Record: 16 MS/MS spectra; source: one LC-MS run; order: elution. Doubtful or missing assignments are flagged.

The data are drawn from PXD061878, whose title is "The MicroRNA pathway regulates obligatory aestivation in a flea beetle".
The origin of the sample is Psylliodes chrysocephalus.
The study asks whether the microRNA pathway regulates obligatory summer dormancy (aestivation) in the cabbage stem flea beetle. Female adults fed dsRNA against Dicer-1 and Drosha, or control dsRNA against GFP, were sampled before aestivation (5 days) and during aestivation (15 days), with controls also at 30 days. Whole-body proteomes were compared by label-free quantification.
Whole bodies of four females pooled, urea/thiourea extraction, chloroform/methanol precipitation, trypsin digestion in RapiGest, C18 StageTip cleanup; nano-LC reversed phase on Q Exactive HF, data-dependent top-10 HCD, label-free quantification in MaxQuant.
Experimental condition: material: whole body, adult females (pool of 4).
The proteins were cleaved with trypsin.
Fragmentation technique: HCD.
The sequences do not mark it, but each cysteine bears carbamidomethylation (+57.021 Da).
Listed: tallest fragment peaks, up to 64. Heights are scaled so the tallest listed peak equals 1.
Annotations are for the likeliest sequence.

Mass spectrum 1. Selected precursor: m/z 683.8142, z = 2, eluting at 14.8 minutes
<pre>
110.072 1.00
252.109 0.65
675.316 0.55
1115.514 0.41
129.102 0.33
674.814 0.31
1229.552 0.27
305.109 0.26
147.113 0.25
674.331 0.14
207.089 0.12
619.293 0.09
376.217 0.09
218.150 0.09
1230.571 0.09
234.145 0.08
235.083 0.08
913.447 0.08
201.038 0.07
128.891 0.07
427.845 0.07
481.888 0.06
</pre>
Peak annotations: 147.113 (y1+ +K), 218.150 (y2+ +A), 376.217 (y4+ +GT), 913.447 (y9+), 1115.514 (y11+ +SD), 1229.552 (y12+ +N), 252.109 (b2+ +HN), 129.102 (y1-H2O+), 235.083 (b2-NH3+), 674.814 (p-H2O++), 110.072 (H immonium)
Sequence: HNSDTSFTTGTAK - 90%

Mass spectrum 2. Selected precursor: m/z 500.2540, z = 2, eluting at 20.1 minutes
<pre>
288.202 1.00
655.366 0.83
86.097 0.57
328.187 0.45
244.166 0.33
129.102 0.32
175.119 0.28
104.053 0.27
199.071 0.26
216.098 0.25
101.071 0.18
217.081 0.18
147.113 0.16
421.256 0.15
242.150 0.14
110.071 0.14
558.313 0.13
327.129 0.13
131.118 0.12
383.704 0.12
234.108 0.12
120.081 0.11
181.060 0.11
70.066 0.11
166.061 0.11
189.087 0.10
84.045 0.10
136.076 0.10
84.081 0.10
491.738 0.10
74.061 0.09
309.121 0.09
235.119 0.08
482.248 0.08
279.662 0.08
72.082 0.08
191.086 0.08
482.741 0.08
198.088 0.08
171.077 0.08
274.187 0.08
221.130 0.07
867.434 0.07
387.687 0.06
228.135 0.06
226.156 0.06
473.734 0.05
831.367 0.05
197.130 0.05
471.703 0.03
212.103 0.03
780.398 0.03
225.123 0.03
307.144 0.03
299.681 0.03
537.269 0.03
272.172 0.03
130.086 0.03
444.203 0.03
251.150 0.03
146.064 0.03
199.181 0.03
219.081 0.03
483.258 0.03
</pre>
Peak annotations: no ion series assigned
Sequence: none found

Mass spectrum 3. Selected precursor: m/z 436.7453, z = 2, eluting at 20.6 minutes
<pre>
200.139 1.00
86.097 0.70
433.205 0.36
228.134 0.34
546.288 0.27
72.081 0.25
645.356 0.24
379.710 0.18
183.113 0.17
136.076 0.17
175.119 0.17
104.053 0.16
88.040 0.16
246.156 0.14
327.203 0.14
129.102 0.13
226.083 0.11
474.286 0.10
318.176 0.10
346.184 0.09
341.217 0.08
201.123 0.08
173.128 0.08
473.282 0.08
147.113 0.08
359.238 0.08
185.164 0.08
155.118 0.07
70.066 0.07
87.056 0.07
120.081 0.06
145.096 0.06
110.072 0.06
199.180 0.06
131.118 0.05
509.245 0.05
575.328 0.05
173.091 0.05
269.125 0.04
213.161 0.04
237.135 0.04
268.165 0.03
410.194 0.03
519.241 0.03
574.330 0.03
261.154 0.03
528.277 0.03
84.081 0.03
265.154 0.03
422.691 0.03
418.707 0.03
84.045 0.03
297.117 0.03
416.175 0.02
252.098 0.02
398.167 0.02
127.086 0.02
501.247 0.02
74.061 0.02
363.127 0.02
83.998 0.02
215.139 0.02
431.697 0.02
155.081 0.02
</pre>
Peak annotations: no ion series assigned
Sequence: unknown

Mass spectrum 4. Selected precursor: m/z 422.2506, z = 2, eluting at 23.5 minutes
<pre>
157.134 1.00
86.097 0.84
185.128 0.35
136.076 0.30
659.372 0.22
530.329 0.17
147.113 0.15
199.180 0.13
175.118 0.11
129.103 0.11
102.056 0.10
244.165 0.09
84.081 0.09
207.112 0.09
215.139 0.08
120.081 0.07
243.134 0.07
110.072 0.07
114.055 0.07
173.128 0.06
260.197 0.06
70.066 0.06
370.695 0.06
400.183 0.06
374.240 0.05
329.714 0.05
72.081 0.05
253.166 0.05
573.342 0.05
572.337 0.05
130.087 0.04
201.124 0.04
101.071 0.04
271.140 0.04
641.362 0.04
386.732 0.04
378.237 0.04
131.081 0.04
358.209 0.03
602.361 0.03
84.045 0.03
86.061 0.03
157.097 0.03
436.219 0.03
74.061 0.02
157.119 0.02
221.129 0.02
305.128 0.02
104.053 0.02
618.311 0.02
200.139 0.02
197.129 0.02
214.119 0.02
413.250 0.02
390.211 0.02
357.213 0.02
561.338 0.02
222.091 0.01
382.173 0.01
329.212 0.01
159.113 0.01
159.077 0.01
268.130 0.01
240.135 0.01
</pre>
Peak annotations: 147.113 (y1+ +K), 260.197 (y2+ +I), 374.240 (y3+ +N), 530.329 (y5+ +GV), 659.372 (y6+ +E), 386.732 (y7++ +L), 185.128 (b2+ +AL), 129.103 (y1-H2O+), 130.087 (y1-NH3+), 357.213 (y3-NH3+), 641.362 (y6-H2O+), 157.134 (a2+), 413.250 (p-H2O++), 157.097 (int. GV), 214.119 (int. VN), 215.139 (int. LE-CO), 243.134 (int. LE), 271.140 (int. GVN), 400.183 (int. EGVN), 72.081 (V immonium), 84.045 (E-H2O immonium), 84.081 (K-NH3 immonium), 86.097 (L/I immonium), 102.056 (E immonium)
Sequence: ALEGVNIK - 90%

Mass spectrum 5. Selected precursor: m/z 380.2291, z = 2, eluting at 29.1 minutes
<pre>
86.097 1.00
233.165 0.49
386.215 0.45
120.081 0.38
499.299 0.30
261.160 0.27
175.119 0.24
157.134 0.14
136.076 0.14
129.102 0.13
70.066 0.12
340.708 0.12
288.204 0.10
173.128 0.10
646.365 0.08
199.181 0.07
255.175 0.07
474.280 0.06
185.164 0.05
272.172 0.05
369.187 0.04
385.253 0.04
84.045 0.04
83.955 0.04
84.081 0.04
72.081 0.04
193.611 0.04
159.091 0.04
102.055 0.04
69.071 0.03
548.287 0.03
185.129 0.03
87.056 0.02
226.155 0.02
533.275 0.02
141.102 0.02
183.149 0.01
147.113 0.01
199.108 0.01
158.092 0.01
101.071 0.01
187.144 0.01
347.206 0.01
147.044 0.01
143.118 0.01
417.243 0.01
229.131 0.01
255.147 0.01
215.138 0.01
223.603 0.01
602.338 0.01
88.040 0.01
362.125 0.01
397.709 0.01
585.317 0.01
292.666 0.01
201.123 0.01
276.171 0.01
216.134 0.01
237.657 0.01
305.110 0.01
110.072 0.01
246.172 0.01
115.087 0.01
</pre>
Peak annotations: no ion series assigned
Sequence: none found

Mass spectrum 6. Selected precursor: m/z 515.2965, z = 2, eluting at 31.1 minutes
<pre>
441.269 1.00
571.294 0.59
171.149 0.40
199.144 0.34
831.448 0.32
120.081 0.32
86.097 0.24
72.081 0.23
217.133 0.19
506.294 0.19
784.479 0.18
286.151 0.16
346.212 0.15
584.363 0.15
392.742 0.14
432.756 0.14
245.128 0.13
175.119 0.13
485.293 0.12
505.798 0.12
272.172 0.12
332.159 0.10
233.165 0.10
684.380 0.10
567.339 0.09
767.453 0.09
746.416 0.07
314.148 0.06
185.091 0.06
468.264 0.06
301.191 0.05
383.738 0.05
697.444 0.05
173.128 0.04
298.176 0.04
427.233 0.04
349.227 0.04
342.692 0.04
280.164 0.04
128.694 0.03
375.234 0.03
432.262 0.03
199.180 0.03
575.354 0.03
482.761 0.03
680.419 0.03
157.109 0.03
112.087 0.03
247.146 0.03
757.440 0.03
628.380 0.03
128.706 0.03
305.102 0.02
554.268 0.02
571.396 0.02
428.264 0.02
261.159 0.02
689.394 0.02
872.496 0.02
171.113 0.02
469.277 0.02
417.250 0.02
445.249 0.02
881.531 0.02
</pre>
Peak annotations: 175.119 (y1+ +R), 571.294 (y5+), 286.151 (y5++), 684.380 (y6+ +L), 342.692 (y6++), 831.448 (y7+ +F), 199.144 (b2+ +VV), 346.212 (b3+ +F), 157.109 (y1-H2O+), 554.268 (y5-NH3+), 171.149 (a2+), 506.294 (p-H2O++), 233.165 (int. FL-CO), 247.146 (int. VF), 261.159 (int. FL), 72.081 (V immonium), 86.097 (L/I immonium), 112.087 (R-NH3 immonium), 120.081 (F immonium)
Sequence: VVFLPNQGR - 45%; alternatively another sequence or form - 55%
Apparently also in the isolation window: GDLGNSLSLR (2+, m/z 516.28): 375.234 (y3+), 575.354 (y5+), 689.394 (y6+), 746.416 (y7+)

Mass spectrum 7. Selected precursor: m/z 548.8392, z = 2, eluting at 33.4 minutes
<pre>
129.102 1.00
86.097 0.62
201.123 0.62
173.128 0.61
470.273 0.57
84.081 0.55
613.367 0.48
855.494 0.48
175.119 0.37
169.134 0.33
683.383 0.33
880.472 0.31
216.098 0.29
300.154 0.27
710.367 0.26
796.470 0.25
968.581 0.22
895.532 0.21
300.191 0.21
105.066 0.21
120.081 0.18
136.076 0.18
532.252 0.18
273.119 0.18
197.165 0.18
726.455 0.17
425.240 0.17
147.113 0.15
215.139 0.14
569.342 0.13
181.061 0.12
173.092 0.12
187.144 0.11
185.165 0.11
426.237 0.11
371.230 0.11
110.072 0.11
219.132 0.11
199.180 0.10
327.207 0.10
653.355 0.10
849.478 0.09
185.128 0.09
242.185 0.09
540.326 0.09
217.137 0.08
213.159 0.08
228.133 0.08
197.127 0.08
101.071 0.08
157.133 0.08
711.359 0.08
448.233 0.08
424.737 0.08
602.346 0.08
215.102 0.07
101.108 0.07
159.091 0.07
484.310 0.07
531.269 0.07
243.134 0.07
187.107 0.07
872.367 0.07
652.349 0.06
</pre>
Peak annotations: 175.119 (y1+ +R), 613.367 (y5+), 726.455 (y6+ +L), 855.494 (y7+ +E), 968.581 (y8+ +I), 242.185 (b2+ +KI), 371.230 (b3+ +E), 484.310 (b4+ +L), 101.108 (a1+), 540.326 (p-NH3++), 84.081 (K-NH3 immonium), 86.097 (L/I immonium)
Sequence: KIELPIVER - 90%
Apparently also in the isolation window: TVVLNVPPTR (2+, m/z 548.33): 201.123 (b2+), 300.191 (b3+), 470.273 (y4+), 569.342 (y5+), 683.383 (y6+), 796.470 (y7+), 895.532 (y8+)

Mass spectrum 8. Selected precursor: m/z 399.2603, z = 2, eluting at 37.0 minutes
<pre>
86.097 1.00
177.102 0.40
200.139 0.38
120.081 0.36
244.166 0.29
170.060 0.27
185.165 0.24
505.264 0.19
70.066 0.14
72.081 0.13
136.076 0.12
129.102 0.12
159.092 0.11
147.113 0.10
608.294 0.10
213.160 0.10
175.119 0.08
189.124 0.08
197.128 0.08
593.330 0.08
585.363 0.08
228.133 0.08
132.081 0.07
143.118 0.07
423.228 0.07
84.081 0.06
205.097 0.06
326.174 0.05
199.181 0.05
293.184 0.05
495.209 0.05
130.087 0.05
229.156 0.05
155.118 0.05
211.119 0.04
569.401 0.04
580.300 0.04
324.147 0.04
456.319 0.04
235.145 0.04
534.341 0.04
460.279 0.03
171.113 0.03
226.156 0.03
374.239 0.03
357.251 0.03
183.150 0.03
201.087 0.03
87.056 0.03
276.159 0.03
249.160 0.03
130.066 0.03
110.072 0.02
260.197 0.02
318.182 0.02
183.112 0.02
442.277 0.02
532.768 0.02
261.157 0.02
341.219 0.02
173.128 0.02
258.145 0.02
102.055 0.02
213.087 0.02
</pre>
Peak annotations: 147.113 (y1+ +K), 244.166 (y2+ +P), 357.251 (y3+ +I), 456.319 (y4+ +V), 585.363 (y5+ +E), 293.184 (y5++), 213.160 (b2+ +LV), 129.102 (y1-H2O+), 130.087 (y1-NH3+), 226.156 (y2-H2O+), 185.165 (a2+), 70.066 (P immonium), 72.081 (V immonium), 84.081 (K-NH3 immonium), 86.097 (L/I immonium), 102.055 (E immonium)
Sequence: LVEVIPK - 65%; alternatively another sequence or form - 35%

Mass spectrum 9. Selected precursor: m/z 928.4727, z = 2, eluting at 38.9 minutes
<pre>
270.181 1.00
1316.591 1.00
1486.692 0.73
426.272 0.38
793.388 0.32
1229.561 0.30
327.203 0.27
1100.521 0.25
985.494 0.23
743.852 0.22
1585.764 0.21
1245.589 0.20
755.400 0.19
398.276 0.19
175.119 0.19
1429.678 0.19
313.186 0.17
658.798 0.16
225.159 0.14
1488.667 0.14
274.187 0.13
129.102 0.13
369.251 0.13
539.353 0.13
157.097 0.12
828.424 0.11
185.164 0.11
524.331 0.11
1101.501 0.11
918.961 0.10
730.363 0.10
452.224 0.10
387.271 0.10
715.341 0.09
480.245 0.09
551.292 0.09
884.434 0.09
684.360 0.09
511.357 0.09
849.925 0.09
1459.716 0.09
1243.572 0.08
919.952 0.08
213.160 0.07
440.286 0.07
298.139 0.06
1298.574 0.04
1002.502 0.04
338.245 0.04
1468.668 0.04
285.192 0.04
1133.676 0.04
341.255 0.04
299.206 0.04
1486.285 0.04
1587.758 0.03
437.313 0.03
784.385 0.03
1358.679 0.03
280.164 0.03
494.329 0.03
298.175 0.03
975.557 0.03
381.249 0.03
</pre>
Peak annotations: no ion series assigned
Sequence: unassigned

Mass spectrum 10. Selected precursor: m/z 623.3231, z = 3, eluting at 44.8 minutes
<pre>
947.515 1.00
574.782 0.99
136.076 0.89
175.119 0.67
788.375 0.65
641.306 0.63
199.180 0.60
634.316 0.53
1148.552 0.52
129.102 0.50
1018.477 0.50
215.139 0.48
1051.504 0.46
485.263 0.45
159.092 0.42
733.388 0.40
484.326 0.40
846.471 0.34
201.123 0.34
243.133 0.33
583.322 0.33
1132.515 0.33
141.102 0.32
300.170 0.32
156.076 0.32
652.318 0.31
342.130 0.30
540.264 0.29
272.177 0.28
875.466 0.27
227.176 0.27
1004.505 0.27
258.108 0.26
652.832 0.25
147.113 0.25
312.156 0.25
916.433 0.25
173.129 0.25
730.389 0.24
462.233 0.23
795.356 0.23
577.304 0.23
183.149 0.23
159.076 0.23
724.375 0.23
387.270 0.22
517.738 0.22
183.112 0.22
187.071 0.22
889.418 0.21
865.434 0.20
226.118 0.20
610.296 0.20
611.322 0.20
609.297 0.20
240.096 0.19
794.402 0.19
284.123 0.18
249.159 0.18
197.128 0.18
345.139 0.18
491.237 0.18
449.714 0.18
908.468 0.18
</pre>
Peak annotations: no ion series assigned
Sequence: unknown

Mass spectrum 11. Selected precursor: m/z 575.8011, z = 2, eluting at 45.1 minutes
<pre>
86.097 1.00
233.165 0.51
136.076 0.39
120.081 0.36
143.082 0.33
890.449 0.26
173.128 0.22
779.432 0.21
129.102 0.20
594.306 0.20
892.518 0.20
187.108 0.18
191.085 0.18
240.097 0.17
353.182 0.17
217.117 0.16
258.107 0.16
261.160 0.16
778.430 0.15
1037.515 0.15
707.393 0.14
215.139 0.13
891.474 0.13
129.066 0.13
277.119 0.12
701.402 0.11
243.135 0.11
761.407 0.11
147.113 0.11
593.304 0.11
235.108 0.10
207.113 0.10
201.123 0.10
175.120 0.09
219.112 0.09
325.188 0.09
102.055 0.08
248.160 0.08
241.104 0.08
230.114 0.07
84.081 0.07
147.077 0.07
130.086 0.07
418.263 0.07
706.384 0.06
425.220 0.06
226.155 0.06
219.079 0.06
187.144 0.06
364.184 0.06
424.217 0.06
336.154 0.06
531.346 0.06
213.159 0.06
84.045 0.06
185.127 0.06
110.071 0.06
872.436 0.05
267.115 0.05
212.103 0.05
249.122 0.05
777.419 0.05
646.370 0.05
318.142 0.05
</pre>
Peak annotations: 147.113 (y1+ +K), 248.160 (y2+ +T), 418.263 (y4+ +GI), 531.346 (y5+ +L), 646.370 (y6+ +D), 761.407 (y7+ +D), 890.449 (y8+ +E), 1037.515 (y9+ +F), 261.160 (b2+ +IF), 129.102 (y1-H2O+), 130.086 (y1-NH3+), 872.436 (y8-H2O+), 233.165 (a2+), 84.045 (E-H2O immonium), 84.081 (K-NH3 immonium), 86.097 (L/I immonium), 102.055 (E immonium), 120.081 (F immonium)
Sequence: IFEDDLGITK - 99%

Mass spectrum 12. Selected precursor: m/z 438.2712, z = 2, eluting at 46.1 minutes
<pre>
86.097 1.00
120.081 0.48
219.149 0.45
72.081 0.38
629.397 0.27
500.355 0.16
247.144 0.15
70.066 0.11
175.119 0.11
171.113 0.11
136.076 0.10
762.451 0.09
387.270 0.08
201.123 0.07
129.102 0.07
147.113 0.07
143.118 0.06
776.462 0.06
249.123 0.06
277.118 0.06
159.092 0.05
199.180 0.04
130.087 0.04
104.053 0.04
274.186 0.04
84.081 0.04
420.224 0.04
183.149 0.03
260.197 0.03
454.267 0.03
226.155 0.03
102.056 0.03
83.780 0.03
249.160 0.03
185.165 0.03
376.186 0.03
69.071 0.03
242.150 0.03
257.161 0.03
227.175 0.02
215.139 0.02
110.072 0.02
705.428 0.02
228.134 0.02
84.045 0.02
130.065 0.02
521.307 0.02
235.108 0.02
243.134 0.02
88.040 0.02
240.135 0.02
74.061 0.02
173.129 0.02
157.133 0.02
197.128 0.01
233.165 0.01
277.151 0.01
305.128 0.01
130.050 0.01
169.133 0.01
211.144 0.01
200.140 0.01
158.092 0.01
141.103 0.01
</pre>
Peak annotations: 175.119 (y1+ +R), 274.186 (y2+ +V), 387.270 (y3+ +I), 500.355 (y4+ +L), 629.397 (y5+ +E), 776.462 (y6+ +F), 247.144 (b2+ +VF), 376.186 (b3+ +E), 158.092 (y1-NH3+), 257.161 (y2-NH3+), 219.149 (a2+), 199.180 (int. LI-CO), 215.139 (int. EL-CO), 227.175 (int. LI), 243.134 (int. EL), 249.123 (int. FE-CO), 277.118 (int. FE), 72.081 (V immonium), 84.045 (E-H2O immonium), 86.097 (L/I immonium), 102.056 (E immonium), 120.081 (F immonium)
Sequence: VFELIVR - 90%

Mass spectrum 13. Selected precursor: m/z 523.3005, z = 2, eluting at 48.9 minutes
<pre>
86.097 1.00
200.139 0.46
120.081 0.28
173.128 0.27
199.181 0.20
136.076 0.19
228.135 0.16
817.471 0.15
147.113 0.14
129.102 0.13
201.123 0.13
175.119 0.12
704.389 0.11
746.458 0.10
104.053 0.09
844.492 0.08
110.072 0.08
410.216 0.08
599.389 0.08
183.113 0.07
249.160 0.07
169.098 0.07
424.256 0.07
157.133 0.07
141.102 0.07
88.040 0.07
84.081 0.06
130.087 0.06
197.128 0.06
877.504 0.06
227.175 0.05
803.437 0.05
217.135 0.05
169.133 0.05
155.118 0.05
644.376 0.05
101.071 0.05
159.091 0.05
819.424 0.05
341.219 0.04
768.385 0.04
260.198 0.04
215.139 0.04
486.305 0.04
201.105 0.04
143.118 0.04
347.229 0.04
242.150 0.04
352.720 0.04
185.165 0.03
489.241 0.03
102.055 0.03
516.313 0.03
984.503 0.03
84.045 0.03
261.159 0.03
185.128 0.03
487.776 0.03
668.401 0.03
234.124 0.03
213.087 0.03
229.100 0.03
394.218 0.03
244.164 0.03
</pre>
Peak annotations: 175.119 (y1+ +R), 486.305 (y4+ +TPL), 599.389 (y5+ +I), 746.458 (y6+ +F), 877.504 (y7+ +M), 487.776 (y8++ +P), 169.098 (b2+ +AP), 141.102 (a2+), 86.097 (L/I immonium), 104.053 (M immonium), 120.081 (F immonium)
Sequence: APMFITPLR - 75%; alternatively another sequence or form - 25%

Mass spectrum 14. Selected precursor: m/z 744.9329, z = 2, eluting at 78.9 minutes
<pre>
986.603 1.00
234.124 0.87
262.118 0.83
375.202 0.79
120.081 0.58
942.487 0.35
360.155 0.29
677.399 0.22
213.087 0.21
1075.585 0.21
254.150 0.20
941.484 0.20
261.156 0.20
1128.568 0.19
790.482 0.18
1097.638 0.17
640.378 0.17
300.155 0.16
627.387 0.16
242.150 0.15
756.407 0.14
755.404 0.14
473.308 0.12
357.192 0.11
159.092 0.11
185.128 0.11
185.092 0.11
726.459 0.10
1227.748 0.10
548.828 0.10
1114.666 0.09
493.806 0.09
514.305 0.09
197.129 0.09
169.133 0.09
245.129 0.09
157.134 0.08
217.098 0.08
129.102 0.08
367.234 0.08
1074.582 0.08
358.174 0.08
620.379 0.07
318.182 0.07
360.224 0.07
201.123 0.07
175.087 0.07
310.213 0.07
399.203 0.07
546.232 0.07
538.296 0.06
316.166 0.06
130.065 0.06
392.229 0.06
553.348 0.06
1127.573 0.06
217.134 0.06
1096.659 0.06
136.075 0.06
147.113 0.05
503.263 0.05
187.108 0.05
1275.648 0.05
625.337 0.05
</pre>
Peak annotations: no ion series assigned
Sequence: none found

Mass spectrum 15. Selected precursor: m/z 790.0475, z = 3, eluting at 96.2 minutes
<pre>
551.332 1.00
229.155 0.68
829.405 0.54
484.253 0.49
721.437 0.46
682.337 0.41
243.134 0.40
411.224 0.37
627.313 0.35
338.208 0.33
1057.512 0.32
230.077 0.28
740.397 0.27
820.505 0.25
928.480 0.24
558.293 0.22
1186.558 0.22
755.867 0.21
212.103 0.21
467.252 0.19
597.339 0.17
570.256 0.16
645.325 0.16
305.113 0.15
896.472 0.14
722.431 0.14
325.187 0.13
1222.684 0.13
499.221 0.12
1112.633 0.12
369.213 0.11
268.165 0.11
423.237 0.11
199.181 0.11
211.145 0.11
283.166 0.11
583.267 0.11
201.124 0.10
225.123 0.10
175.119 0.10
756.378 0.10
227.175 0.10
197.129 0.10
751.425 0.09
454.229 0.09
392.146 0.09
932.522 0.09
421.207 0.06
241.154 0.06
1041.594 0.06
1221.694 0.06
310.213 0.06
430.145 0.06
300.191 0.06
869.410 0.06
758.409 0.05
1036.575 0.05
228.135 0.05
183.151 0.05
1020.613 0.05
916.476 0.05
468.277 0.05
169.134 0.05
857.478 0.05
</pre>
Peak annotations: 175.119 (y1+ +R), 423.237 (y3+ +TF), 682.337 (y5+ +MQ), 829.405 (y6+ +F), 928.480 (y7+ +V), 1057.512 (y8+ +E), 1186.558 (y9+ +E), 755.867 (y12++ +PNL), 225.123 (b2+ +(-17.03)-QL), 338.208 (b3+ +L), 467.252 (b4+ +E), 869.410 (y14-NH3++), 197.129 (a2+), 310.213 (a3+), 325.187 (int. PNL), 392.146 (int. EFD), 454.229 (int. EPNL)
Sequence: (-17.03)-QLLEFDEPNLEEVFMQTFR - 99%

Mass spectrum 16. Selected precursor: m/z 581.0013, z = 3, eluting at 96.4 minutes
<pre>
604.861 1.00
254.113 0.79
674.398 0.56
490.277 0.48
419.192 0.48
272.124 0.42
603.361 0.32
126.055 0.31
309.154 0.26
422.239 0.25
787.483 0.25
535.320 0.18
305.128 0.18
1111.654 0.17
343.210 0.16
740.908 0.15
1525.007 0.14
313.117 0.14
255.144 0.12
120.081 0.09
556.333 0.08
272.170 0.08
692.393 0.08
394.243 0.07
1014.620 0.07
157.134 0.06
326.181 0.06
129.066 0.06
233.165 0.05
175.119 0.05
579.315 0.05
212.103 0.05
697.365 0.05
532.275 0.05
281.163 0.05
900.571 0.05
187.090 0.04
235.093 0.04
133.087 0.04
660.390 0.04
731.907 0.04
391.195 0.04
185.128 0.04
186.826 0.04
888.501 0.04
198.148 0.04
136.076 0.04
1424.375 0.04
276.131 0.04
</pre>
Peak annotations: no ion series assigned
Sequence: unknown